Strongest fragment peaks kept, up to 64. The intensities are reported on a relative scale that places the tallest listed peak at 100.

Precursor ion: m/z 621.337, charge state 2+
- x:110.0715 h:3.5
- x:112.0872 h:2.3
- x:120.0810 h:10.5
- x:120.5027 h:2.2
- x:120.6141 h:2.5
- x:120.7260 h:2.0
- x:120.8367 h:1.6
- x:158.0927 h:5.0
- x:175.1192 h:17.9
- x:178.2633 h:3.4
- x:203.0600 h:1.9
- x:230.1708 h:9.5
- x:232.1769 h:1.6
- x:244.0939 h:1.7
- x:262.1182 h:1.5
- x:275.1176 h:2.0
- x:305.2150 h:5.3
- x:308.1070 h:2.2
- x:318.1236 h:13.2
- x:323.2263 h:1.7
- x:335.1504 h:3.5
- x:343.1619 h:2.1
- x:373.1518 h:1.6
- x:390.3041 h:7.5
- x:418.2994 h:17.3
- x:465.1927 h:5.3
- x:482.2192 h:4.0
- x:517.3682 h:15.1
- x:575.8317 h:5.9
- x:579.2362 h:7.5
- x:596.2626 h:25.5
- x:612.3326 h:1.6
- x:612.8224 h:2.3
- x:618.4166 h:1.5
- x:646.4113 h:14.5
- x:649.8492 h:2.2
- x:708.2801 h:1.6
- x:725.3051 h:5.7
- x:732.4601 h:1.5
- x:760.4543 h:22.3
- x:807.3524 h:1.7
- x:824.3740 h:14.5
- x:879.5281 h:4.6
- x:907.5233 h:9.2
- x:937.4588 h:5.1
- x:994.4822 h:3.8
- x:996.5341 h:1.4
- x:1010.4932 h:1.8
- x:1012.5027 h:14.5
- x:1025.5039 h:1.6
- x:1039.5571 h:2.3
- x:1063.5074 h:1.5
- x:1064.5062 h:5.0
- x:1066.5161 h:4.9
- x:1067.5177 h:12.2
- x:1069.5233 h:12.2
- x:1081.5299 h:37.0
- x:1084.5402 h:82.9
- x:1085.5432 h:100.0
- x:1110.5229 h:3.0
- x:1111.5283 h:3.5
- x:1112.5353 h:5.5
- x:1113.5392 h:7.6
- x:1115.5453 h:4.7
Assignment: [+304.2071]-LVENFC[+57.0215]R
Match confidence: 0.99
Chemical formula: C48[13C]7H89N13[15N]2O15S
Monoisotopic mass: 1240.6559 Da
Explained intensity: 38%
Cleavages seen: 6 of 6
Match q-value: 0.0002
Source protein: Prothrombin (F2, P19221)
Position in protein: 259-265
Order not fixed by the main ion series: none
Fragment assignments: y4 596.2626, b4 760.4543, y1 175.1192, b1 418.2994, b2 517.3682, b3 646.4113, y6 824.3740, y2-NH3 318.1236, imm. F 120.0810, b5 907.5233, y4-NH3 579.2362, a1 390.3041, y5 725.3051, tag ion 305.2150, y3-NH3 465.1927, y1-NH3 158.0927, a5 879.5281, y3 482.2192, y2 335.1504, p-NH3^2 612.8224, imm. R-NH3 112.0872, internal VEN 343.1619, y6-NH3 807.3524, p-H2O^2 612.3326, y5-NH3 708.2801, a4 732.4601, a3 618.4166

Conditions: Sample source (organism): Mus musculus. Conditions of this sample: material: heart. Cleavage enzyme: trypsin. These are HCD spectra acquired on Orbitrap Fusion Lumos.